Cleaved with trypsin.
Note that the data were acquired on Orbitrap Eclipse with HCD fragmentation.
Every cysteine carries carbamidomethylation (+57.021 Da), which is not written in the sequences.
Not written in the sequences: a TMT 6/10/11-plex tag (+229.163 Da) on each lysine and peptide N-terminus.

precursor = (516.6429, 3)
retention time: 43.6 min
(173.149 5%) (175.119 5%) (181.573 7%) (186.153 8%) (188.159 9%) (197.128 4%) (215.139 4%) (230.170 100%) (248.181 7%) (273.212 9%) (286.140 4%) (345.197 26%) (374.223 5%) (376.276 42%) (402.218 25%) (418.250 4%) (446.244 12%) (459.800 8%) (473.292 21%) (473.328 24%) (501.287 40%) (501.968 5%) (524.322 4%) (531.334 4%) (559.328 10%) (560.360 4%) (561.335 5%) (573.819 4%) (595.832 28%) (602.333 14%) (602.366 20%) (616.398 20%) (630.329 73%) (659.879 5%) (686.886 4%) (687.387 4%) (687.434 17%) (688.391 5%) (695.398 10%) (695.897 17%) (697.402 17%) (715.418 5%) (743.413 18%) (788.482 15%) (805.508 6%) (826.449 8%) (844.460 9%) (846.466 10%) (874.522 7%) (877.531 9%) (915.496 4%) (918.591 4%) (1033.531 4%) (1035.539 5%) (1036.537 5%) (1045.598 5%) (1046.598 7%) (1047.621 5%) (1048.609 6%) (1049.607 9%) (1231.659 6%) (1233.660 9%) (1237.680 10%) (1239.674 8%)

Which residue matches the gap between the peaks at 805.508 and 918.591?
Gap: 113.083 | Match: leucine or isoleucine (L/I) | Residue mass: 113.084

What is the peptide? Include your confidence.
N[+0.9840]GVELTATRK (confidence 99%)

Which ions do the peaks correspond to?
230.170 (intact tag), 630.329 (b4), 376.276 (y1), 501.287 (b3), 345.197 (b1), 402.218 (b2), 473.292 (a3), 602.366 (y9 2+), 616.398 (y3-NH3), 743.413 (b5), 687.434 (y4-NH3), 788.482 (y5-NH3), 602.333 (a4), 844.460 (b6), 826.449 (b6-H2O), 459.800 (y6 2+), 805.508 (y5), 715.418 (a5), 374.223 (a2), 286.140 (internal GVE), 197.128 (internal LT-H2O), 524.322 (y7 2+), 918.591 (y6), 215.139 (internal LT), 915.496 (b7)